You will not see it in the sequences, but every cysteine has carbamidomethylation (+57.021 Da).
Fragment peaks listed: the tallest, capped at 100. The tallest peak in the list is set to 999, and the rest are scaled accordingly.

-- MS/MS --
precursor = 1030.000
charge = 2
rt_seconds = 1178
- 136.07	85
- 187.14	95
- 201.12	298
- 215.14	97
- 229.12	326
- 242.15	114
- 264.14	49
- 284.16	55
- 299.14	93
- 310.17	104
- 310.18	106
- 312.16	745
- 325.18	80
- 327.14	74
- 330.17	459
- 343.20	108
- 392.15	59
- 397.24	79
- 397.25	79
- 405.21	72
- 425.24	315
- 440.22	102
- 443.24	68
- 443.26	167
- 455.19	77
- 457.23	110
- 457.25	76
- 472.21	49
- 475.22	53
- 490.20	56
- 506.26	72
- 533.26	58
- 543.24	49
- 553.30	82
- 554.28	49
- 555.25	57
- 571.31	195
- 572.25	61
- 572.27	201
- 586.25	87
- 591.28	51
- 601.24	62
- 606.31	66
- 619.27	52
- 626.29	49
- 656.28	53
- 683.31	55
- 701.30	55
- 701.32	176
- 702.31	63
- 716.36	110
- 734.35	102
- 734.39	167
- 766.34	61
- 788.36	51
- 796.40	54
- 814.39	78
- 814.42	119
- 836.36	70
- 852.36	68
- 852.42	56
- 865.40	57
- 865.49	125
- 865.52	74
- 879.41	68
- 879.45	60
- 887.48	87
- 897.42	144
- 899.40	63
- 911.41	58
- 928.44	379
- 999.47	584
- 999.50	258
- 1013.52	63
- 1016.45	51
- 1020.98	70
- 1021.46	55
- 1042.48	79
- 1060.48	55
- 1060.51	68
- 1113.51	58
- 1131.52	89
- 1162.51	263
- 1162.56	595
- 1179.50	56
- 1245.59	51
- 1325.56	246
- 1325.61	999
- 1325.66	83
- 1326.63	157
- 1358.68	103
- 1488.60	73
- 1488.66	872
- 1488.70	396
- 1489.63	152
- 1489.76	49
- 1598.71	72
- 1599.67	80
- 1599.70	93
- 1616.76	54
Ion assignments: y2 +YK at 310.18; y3 +F at 457.25; y4 +D at 572.27; y5 +E at 701.32; y6 +L at 814.39; y7 +N at 928.44; y8 +A at 999.47; y9 +Y at 1162.56; y10 +Y at 1325.61; y11 +Y at 1488.66; y12 +Q at 1616.76; y13++ +L at 865.40; b2 +DL at 229.12; b3 +T at 330.17; b4 +L at 443.26; b5 +Q at 571.31; b7 +YY at 897.42; b8 +Y at 1060.51; b9 +A at 1131.52; b10 +N at 1245.59; b11 +L at 1358.68; y3-NH3 at 440.22; y4-NH3 at 555.25; y5-H2O at 683.31; y6-H2O at 796.40; y7-NH3 at 911.41; y12-H2O at 1598.71; y12-NH3 at 1599.70; b3-H2O at 312.16; b4-H2O at 425.24; b5-H2O at 553.30; b5-NH3 at 554.28; b6-H2O at 716.36; b7-H2O at 879.41; b8-H2O at 1042.48; b9-H2O at 1113.51; a2 at 201.12; precursor-H2O++ at 1020.98; precursor-NH3++ at 1021.46; internal LT-CO at 187.14; internal LT at 215.14; internal LQ at 242.15; internal TLQ at 343.20; internal LQY at 405.21; internal YYY at 490.20; internal TLQY at 506.26; imm Y at 136.07
Match: DLTLQYYYANLEDFYK (0.90)
Elemental formula: C98H135N19O30 | Calculated monoisotopic mass: 2057.9622 Da | Bonds covered: 13 of 15 | Order taken from the database: D1-L2, Y15-K16

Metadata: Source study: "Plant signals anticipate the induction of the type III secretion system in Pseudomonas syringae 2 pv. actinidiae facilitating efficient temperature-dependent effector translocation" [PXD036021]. Origin (species): Pseudomonas syringae. Digestion: trypsin. Data acquired on TripleTOF 5600.